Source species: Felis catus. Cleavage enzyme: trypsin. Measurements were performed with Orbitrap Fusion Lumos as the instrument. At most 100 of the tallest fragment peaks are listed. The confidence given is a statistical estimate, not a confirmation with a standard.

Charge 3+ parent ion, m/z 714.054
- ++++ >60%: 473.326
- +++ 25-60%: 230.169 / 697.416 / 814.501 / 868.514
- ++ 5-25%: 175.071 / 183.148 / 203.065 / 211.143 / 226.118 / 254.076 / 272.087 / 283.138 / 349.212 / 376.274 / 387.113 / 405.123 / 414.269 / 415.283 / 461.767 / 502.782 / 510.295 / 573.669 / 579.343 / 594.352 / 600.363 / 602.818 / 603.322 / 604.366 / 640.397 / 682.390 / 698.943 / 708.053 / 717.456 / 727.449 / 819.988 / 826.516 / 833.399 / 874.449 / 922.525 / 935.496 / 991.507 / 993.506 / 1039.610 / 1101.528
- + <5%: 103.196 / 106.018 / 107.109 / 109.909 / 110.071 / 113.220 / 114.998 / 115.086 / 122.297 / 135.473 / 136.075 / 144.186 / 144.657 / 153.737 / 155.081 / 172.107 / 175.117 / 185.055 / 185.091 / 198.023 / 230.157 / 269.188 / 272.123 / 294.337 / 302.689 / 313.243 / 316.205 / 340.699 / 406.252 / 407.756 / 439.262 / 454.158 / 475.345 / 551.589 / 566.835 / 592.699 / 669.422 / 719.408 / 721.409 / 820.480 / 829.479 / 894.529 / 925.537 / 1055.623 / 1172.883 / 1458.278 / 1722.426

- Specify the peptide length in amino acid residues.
  16 residues in total.

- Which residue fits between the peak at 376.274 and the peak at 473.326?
  The gap is 97.052, which matches proline (P), residue mass 97.053.

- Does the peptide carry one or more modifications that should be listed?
  Yes (a TMT 6/10/11-plex tag on K9 and a TMT 6/10/11-plex tag on K16).

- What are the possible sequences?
  DSSDPGQGK[+229.1629]PQPLMPK[+229.1629] (0.99)

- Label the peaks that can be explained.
  155.081: internal PG
175.071: a2
183.148: internal PL-CO
185.055: b2-H2O
203.065: b2
211.143: internal PL
226.118: internal PQ
230.169: intact tag
272.087: b3-H2O
283.138: internal PGQ
302.689: y3++
376.274: y1
387.113: b4-H2O
405.123: b4
407.756: y5++
415.283: internal GK[+229.1629]
473.326: y2
600.363: internal GQGK[+229.1629]
604.366: y3
640.397: internal QGK[+229.1629]P
697.416: internal PGQGK[+229.1629]
698.943: y8++
708.053: precursor-H2O+++
717.456: y4
727.449: y9++
814.501: y5
819.988: y11++
868.514: y12++
925.537: y6-NH3
1039.610: y7
1101.528: b9